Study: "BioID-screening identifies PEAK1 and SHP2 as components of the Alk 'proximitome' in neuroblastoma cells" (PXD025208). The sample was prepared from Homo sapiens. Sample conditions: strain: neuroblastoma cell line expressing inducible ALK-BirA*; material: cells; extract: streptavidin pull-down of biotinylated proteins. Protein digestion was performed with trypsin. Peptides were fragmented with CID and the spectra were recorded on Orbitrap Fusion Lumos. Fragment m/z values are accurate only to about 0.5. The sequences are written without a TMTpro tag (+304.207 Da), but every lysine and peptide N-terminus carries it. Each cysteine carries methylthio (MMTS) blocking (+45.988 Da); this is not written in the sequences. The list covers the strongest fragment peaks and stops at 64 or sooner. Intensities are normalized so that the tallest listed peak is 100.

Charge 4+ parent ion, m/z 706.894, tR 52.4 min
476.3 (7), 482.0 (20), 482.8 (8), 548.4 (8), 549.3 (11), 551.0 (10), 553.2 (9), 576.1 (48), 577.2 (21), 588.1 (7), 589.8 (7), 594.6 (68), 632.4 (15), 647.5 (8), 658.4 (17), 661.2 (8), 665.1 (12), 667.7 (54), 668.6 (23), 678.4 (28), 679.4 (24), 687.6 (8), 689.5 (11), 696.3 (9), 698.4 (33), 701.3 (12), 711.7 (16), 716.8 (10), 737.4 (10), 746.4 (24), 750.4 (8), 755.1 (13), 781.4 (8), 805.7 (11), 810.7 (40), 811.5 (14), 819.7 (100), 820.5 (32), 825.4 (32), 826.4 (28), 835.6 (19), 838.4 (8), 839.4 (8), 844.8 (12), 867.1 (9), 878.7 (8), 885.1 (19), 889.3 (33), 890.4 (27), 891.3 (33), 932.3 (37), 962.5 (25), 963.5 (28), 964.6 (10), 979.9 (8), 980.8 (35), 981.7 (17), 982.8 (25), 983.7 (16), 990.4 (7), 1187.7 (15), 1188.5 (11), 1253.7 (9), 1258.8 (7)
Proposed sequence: KGNIELASSEPQHFTTTVTR
Estimated confidence: near certain, 99%
Not ruled out: n/a
Modifications: only the fixed ones | Monoisotopic mass: 2823.5376 Da | Intensity explained: 44% | Backbone bonds with an ion: 10 of 19 | Source protein: LIM and calponin homology domains-containing protein 1 (LIMCH1, Q9UPQ0) | Position in protein: 649-668 | Taxon: Homo sapiens | Residues the ladder does not order: K1-E5, A7-S8, P11-Q12, T17-R20
Identified fragments:
- y4, 476.3
- y6, 678.4
- y7, 825.4
- y8, 962.5
- y8²⁺, 482.0
- y10, 1187.7
- y10²⁺, 594.6
- y14²⁺, 781.4
- y15²⁺, 838.4
- b5²⁺, 576.1
- b6²⁺, 632.4
- b8²⁺, 711.7
- b9²⁺, 755.1
- b10²⁺, 819.7
- b12²⁺, 932.3
- b15³⁺, 750.4
- b10-H2O²⁺, 810.7
- b13³⁺ or b7²⁺, 667.7
- y10 13C, 1188.5